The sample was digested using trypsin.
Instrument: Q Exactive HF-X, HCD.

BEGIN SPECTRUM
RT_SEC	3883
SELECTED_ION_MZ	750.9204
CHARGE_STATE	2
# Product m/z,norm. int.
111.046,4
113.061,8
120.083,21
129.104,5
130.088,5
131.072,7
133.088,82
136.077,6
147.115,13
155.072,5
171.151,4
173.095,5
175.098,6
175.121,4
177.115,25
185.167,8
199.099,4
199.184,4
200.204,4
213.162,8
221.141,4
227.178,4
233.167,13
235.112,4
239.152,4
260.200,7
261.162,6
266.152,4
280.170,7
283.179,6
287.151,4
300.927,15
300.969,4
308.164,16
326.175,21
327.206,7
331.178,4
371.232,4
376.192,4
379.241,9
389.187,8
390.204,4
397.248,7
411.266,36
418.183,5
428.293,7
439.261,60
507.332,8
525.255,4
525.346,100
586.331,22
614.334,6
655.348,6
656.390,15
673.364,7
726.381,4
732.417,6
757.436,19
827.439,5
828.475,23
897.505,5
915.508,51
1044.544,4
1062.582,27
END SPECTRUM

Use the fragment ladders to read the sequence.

Taking the precursor at m/z 750.9204 with its charge of 2+, we get a neutral mass of 1499.826 Da.

y series | from C-terminus | start H2O + H+ (19.018):
y1 147.115: +128.097 = K
y2 260.200: +113.085 = L/I
y4 428.293: +168.093 = a gap that may be A + P (this step gives no order)
y5 525.346: +97.053 = P
y6 656.390: +131.044 = M
y7 757.436: +101.046 = T
y8 828.475: +71.039 = A
y9 915.508: +87.033 = S
y10 1062.582: +147.074 = F
From the final y ion to the full peptide (MH+): 438.25 = a stretch that the mass alone does not identify

b ladder, read from the N-terminal end, beginning with a proton (1.007):
b? 326.175: +325.168 = a stretch that the mass alone does not identify
b? 439.261: +113.086 = L/I
b? 586.331: +147.070 = F
b? 673.364: +87.033 = S

From these steps alone: {325.168}LFSATMP{168.093}LK. L is written for L/I.

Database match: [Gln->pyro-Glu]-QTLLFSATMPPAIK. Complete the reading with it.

- [Gln->pyro-Glu]-QTL: calculated 325.164, observed 325.168
- PA: calculated 168.090, observed 168.093
The peptide's calculated mass is 1499.806 Da.

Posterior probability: 0.99
Fragment ions:
mz,ion
120.083,immonium F
129.104,y1-H2O
130.088,y1-NH3
147.115,y1
173.095,int. AT
199.184,int. LL-CO
227.178,int. LL
233.167,int. LF-CO
235.112,int. FS
260.200,y2
261.162,int. LF
266.152,int. PPA
308.164,b3-H2O
326.175,b3
379.241,int. PPAI
411.266,y4-NH3
428.293,y4
439.261,b4
525.346,y5
586.331,b5
655.348,b6-H2O
656.390,y6
673.364,b6
757.436,y7
827.439,b8-H2O
828.475,y8
897.505,y9-H2O
915.508,y9
1062.582,y10